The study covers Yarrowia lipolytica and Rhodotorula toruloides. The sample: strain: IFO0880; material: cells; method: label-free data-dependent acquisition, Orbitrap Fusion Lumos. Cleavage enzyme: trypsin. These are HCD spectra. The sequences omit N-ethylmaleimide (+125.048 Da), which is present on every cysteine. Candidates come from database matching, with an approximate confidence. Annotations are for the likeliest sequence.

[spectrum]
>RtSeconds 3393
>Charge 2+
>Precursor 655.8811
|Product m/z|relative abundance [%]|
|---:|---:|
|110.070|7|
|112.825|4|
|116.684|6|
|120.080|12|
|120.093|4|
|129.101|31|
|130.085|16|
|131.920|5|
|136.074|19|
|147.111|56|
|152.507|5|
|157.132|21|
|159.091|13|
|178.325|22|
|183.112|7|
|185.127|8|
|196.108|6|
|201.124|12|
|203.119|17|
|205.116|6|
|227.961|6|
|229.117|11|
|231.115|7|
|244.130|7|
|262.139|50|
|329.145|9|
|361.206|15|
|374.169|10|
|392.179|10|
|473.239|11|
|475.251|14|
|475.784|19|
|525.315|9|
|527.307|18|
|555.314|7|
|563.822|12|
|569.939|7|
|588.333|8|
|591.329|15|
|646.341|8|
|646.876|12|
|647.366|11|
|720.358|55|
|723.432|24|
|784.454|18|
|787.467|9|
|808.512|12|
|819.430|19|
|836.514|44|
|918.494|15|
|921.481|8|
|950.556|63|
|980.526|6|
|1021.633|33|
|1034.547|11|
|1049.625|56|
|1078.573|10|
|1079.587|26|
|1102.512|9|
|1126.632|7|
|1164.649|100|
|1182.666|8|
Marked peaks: [(147.111, "y1 +K"), (262.139, "y2 +D"), (361.206, "y3 +V"), (475.251, "y4 +N"), (588.333, "y5 +I"), (784.454, "y7 +PV"), (1126.632, "y9 +WR"), (563.822, "y9++"), (185.127, "b2 +AL"), (527.307, "b4 +WR"), (723.432, "b6 +PV"), (836.514, "b7 +I"), (950.556, "b8 +N"), (475.784, "b8++"), (1049.625, "b9 +V"), (525.315, "b9++"), (1164.649, "b10 +D"), (129.101, "y1-H2O"), (130.085, "y1-NH3"), (244.130, "y2-H2O"), (555.314, "y9-NH3++"), (157.132, "a2"), (808.512, "a7"), (1021.633, "a9"), (646.876, "p-H2O++"), (647.366, "p-NH3++"), (329.145, "NVD internal"), (159.091, "W immonium")]
Peptide matches:
- ALWRPVINVDK	0.99
Modifications: none
Elemental formula: C61H99N17O15
Theoretical neutral mass: 1309.7507 Da
Precursor error: -2.3 ppm
Explained intensity: 64%
Bond coverage: 7 of 10
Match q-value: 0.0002
Neutral mass: 1309.748 Da
Termini: one end was not made by the enzyme
Order not fixed by the main ion series: A1-L2, W3-R4, P5-V6